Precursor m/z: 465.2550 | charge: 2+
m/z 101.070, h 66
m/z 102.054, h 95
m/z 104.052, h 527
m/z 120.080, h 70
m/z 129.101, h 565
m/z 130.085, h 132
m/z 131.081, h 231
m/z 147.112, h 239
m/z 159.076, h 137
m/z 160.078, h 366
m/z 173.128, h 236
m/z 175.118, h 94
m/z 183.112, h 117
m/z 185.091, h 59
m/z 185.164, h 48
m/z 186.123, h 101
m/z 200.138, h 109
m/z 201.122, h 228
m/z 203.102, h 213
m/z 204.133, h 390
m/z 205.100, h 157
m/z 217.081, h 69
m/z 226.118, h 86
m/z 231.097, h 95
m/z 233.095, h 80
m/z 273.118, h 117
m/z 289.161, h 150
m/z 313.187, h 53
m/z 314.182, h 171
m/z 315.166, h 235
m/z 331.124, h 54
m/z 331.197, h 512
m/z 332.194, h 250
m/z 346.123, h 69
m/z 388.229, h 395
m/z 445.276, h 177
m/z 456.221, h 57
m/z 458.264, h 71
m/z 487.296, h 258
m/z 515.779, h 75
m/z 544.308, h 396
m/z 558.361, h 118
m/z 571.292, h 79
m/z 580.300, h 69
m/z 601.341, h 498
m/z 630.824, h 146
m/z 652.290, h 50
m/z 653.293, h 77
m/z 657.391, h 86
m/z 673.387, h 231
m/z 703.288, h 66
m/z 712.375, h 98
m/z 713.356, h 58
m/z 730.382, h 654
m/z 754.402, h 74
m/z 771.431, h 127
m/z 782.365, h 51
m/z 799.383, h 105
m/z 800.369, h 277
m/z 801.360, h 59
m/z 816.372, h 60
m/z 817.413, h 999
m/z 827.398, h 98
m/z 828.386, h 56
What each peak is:
- y1 +K, 147.11
- y3 +PS, 331.20
- y6 +GGV, 544.31
- y7 +L, 657.39
- y8 +N, 771.43
- b2 +SA, 159.08
- b3 +N, 273.12
- y1-18, 129.10
- y1-17, 130.09
- y3-18, 313.19
- y8-17, 754.40
- a2, 131.08
Putative peptide: SANLGGVPSK
Posterior probability: 99%
Mods: none
Molecular formula: C39H68N12O14
Bond coverage: 5 of 9
Protein: Thioredoxin reductase-like selenoprotein T (SELENOT, P62341)
Protein's organism: Homo sapiens
Measured neutral mass: 928.495 Da

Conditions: The sample was taken from Homo sapiens. The sample: material: retinal pigment epithelium, organelle-enriched fraction; clinical group: early AMD (Minnesota Grading System stage 2). The protease here was trypsin. The instrument used was Orbitrap Fusion Lumos.